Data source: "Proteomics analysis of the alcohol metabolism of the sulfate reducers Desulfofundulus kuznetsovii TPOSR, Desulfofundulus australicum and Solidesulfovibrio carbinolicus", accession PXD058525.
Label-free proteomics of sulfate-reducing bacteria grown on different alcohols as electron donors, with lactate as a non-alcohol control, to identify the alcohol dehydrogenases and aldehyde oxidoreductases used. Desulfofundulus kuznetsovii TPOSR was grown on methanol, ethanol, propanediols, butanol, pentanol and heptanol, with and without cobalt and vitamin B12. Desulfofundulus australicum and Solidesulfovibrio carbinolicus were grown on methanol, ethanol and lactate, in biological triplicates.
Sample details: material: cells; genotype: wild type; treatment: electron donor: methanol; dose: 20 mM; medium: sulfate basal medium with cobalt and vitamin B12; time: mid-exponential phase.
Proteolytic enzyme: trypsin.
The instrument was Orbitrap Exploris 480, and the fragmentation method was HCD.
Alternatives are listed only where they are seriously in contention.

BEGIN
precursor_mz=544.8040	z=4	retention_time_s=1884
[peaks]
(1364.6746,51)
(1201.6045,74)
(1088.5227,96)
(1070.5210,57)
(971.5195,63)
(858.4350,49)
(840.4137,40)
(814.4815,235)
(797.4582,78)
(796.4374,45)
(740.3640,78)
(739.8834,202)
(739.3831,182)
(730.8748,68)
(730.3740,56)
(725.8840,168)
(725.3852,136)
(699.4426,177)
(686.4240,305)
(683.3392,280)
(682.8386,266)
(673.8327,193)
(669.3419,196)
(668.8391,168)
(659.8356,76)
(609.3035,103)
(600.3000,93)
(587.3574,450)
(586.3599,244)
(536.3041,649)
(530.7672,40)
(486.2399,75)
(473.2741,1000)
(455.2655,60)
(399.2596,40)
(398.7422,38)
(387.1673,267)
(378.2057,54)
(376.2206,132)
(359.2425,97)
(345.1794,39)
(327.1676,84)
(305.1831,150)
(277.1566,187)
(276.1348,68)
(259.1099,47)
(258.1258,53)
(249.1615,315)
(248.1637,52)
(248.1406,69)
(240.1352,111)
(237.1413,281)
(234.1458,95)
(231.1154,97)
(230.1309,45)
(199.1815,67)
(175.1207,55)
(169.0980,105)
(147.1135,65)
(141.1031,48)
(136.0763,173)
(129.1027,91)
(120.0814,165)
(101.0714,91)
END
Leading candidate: IYTEGPKHGFSFIILPAASK
Confidence in the match: almost certain, 99%
Lower-ranked matches: none in contention
Modified residues: none | Elemental formula: C104H158N24O27 | Calculated monoisotopic mass: 2175.1728 Da | Share of listed intensity explained: 55% | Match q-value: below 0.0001 | Protein: Uncharacterized protein (C3Y92_01315, A0A4P6HLI5) | Position in protein: 85-104 | Precursor neutral mass: 2175.187 Da | Stretches of unproven order: I1-Y2, E4-S11
Peak identities:
- 147.1135: y1
- 234.1458: y2
- 305.1831: y3
- 376.2206: y4
- 473.2741: y5
- 237.1413: y5^2
- 586.3599: y6
- 699.4426: y7
- 277.1566: b2
- 378.2057: b3
- 609.3035: b11^2
- 1364.6746: b12
- 682.8386: b12^2
- 739.3831: b13^2
- 129.1027: y1-H2O
- 455.2655: y5-H2O
- 600.3000: b11-H2O^2
- 673.8327: b12-H2O^2
- 730.3740: b13-H2O^2
- 730.8748: b13-NH3^2
- 249.1615: a2
- 141.1031: int PA-CO
- 169.0980: int PA
- 240.1352: int PAA
- 327.1676: int PAAS
- 120.0814: imm. F
- 136.0763: imm. Y
- 683.3392: b12^2 M+1
- 739.8834: b13^2 M+1